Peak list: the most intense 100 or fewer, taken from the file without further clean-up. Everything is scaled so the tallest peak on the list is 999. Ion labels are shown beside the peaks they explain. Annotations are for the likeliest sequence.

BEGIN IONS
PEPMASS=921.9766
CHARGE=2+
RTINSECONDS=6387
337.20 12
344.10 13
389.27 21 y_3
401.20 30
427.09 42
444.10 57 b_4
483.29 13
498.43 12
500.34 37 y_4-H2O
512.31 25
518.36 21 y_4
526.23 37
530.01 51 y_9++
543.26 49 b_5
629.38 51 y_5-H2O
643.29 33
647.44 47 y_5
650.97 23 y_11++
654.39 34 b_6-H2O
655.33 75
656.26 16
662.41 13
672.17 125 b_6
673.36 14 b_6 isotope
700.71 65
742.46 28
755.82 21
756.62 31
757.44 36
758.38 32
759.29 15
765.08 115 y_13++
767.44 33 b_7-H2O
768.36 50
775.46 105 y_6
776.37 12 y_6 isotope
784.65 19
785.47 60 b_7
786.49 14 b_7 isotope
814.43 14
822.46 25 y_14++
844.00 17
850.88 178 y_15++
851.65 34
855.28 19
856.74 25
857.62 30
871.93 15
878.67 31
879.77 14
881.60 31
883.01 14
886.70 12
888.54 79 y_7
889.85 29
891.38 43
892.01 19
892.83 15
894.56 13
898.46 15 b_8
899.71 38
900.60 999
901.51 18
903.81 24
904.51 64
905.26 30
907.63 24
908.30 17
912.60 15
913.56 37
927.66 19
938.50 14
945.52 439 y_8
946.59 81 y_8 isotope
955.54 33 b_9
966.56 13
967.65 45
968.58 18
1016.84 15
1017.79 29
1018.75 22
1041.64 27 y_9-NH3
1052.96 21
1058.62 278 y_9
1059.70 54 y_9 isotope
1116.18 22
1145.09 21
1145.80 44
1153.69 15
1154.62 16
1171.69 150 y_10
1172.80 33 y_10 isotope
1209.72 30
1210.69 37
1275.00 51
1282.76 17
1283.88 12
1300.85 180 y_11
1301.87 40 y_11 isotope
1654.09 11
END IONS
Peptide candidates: {"[+43.0058]-VGDEVEIIGLQEENKK": "likely"}
Precursor neutral mass: 1841.939 Da

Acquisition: This sample is of Bacillus subtilis subsp. subtilis str. 168 origin. Conditions of this sample: strain: 168 trp+; material: cells; extract: Lys-C digest; method: LTQ Orbitrap Elite, CID. Fragmentation used: CID. The fragment scans are low resolution (about ±0.5 m/z).